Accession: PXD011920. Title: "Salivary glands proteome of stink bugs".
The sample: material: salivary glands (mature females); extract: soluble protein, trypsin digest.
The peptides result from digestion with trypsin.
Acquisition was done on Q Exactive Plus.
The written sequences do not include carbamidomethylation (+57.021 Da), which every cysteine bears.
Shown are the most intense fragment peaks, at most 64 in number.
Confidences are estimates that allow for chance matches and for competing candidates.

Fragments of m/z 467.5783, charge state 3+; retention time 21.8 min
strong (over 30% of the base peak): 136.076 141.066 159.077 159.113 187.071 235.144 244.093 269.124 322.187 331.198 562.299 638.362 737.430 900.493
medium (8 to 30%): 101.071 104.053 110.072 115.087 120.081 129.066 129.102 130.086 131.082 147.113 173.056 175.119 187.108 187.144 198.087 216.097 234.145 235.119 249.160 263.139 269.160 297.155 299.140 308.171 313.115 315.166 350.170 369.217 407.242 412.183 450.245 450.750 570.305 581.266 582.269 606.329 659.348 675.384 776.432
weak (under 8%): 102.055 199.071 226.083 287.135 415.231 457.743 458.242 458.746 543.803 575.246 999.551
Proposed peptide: AN[Deamidated]GASVYVGIHPSK
Confidence: almost certain, 98%
Molecular formula: C62H97N17O20
Error: +2.5 ppm
Backbone bonds with an ion: 9 of 13
Fragment annotation:
- 101.071: int. GA-CO
- 110.072: imm. H
- 129.066: int. GA
- 129.102: y1-H2O
- 130.086: y1-NH3
- 136.076: imm. Y
- 147.113: y1
- 159.077: a2
- 159.113: int. SV-CO
- 173.056: int. N[Deamidated]G
- 187.071: b2
- 187.108: int. SV
- 216.097: a3
- 226.083: b3-H2O
- 234.145: y2
- 235.119: int. HP
- 235.144: int. VY-CO
- 244.093: b3
- 263.139: int. VY
- 308.171: int. GIH
- 315.166: int. GASV
- 331.198: y3
- 350.170: int. SVY
- 369.217: y7++
- 407.242: int. VGIH
- 450.245: y4-H2O
- 450.750: y8++
- 543.803: y10++
- 638.362: y6
- 737.430: y7
- 900.493: y8